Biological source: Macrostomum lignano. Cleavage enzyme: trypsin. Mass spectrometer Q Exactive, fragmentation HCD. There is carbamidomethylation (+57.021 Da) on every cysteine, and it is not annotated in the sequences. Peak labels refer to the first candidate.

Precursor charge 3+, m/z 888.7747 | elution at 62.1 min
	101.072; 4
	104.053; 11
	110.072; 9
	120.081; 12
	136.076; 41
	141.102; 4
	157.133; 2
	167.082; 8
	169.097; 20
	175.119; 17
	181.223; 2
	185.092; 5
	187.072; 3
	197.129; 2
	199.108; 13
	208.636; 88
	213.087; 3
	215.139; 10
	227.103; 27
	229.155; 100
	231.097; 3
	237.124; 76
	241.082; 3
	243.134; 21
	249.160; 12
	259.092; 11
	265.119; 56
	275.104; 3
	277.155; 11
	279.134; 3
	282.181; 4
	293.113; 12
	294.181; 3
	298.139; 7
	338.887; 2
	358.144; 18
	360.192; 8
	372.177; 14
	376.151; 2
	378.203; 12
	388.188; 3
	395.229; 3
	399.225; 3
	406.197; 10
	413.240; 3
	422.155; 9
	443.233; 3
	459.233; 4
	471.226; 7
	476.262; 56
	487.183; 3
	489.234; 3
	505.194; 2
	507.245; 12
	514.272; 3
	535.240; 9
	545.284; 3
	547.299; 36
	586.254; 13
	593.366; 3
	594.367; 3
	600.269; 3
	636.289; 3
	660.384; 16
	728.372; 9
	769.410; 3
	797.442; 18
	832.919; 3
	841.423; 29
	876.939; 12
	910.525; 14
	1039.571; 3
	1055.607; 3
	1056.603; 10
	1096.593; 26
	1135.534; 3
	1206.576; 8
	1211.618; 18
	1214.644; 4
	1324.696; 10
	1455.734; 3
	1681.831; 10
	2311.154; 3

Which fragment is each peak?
[(237.124, "a2"), (265.119, "b2"), (476.262, "y4"), (136.076, "immonium Y"), (547.299, "y5"), (841.423, "y15²⁺"), (227.103, "internal PE"), (1096.593, "y10"), (243.134, "internal LE"), (169.097, "internal AP"), (797.442, "y7"), (358.144, "internal PEM"), (1211.618, "y11"), (175.119, "y1"), (660.384, "y6"), (372.177, "internal LEE"), (910.525, "y8"), (586.254, "internal PEMLD"), (199.108, "internal PE-CO"), (876.939, "y16²⁺"), (378.203, "b3"), (120.081, "immonium F"), (293.113, "internal EY"), (507.245, "b4"), (249.160, "internal YL-CO"), (259.092, "internal EE"), (277.155, "internal YL"), (104.053, "immonium M"), (406.197, "internal YLE"), (1324.696, "y12"), (1681.831, "y15"), (215.139, "internal LE-CO"), (110.072, "immonium H"), (535.240, "internal YLEE"), (422.155, "internal EEY"), (728.372, "y13²⁺"), (360.192, "b3-H2O"), (471.226, "internal PEML"), (298.139, "internal APE"), (459.233, "y4-NH3"), (141.102, "internal AP-CO"), (282.181, "internal LAP"), (1455.734, "y13"), (231.097, "internal EE-CO"), (636.289, "b5"), (1039.571, "y9"), (388.188, "internal YLE-H2O"), (187.072, "internal GE"), (399.225, "y7²⁺"), (241.082, "internal EE-H2O"), (489.234, "b4-H2O"), (275.104, "internal EY-H2O")]

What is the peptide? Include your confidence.
1) TYLEEYLAPEMLDGELHLAPGFR (99%)

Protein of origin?
DHC_N2 domain-containing protein (A0A1I8JH23), residues 3598 to 3620 (other genes whose proteins hold it: 1).

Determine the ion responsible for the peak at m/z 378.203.
That's b3 at m/z 378.203, in other words the first 3 residues (TYL), charge 1+.

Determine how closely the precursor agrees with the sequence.
Since the calculated m/z is 888.7720, the error works out to +3.0 ppm.